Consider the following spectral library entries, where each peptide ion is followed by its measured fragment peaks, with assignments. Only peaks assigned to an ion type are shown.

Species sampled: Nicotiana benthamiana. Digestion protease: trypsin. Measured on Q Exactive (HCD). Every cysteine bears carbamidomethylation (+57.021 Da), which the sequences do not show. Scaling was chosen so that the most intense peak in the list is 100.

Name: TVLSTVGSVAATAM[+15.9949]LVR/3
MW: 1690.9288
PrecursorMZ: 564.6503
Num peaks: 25
173.128 100 a2
175.119 18 y1
183.113 7 b2-H2O
201.123 53 b2
274.188 8 y2
353.698 6 y6++
387.270 6 y3
470.308 9 y4-CH4SO
534.306 8 y4
541.346 13 y5-CH4SO
583.347 7 b6-H2O
605.346 18 y5
642.396 22 y6-CH4SO
706.389 28 y6
713.431 24 y7-CH4SO
727.400 10 b8-H2O
777.427 33 y7
784.466 25 y8-CH4SO
826.465 6 b9-H2O
830.452 12 y8-H2O
848.466 39 y8
1027.583 8 y11-CH4SO
1034.576 6 y10
1073.578 7 y11-H2O
1091.587 14 y11
Conf.: almost certain, 99%